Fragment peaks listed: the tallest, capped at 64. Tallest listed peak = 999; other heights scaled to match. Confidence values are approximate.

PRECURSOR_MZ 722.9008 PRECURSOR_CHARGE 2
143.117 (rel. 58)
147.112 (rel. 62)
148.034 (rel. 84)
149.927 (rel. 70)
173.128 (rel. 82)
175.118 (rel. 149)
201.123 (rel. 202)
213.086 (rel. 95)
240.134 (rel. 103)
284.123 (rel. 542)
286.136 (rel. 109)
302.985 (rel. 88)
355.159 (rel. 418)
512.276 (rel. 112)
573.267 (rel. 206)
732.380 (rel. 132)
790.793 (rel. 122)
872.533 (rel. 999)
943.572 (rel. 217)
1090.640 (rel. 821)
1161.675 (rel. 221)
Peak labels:
175.118  y1+
213.086  b2+
240.134  int. PAA
284.123  b3+
355.159  b4+
573.267  b6+
872.533  y7+
943.572  y8+
1090.640  y9+
1161.675  y10+
Peptide: DPAAFAPILNFLR
Estimated confidence: 99%
Mods: none
Calculated mass: 1443.7874 Da
Precursor mass error: -0.3 ppm
Share of listed intensity explained: 77%
Cleavages seen: 6 of 12
Protein: BTB/POZ domain-containing protein KCTD3 (KCTD3, Q9Y597)
Protein positions: 67-79
Protein's organism: Homo sapiens
Neutral mass: 1443.787 Da

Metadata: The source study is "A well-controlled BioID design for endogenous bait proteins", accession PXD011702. This sample is of Homo sapiens origin. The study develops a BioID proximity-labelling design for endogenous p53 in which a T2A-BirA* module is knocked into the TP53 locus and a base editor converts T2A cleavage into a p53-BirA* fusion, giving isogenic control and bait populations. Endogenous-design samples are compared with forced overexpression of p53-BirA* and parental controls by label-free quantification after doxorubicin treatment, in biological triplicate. Sample conditions: strain: HCT116; material: cells; treatment: doxorubicin and biotin; dose: doxorubicin 1 µM; biotin 50 µM; time: 24 h; medium: McCoy's 5A with dialyzed FBS; extract: streptavidin enrichment of biotinylated proteins. The proteins were cleaved with trypsin. Spectra from Q Exactive. Fragment peaks have been charge-reduced to 1+ wherever their charge could be determined.